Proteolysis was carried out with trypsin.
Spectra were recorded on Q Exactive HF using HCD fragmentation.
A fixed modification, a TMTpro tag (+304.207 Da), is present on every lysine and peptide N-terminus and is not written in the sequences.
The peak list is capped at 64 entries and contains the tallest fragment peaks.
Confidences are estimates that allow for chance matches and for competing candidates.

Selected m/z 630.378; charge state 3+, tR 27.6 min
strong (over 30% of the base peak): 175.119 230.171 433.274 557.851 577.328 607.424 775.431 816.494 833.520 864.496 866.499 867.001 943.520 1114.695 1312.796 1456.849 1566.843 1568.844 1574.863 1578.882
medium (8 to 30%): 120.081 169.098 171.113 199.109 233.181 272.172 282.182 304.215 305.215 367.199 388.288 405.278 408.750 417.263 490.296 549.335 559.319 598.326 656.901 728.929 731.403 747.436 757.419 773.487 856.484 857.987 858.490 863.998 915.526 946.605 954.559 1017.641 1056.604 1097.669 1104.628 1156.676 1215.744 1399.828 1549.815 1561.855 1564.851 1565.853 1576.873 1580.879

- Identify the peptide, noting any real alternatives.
  QGSPTPALPEKR
Estimated confidence: confident, 99%
Close rivals: n/a

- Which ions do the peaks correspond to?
  175.12 = y1, 607.42 = y2, 304.22 = y2^2+, 833.52 = y4, 417.26 = y4^2+, 946.61 = y5, 1017.64 = y6, 1114.70 = y7, 557.85 = y7^2+, 1215.74 = y8, 1312.80 = y9, 656.90 = y9^2+, 1399.83 = y10, 1456.85 = y11, 728.93 = y11^2+, 433.27 = b1, 490.30 = b2, 577.33 = b3, 775.43 = b5, 943.52 = b7, 1056.60 = b8, 816.49 = y4-17, 408.75 = y4-17^2+, 1097.67 = y7-17, 559.32 = b3-18, 757.42 = b5-18, 405.28 = a1, 549.34 = a3, 747.44 = a5, 915.53 = a7, 169.10 = int(PA), 171.11 = int(PT-28), 199.11 = int(PT), 282.18 = int(PAL), 367.20 = int(PTPA), 305.22 = tag ion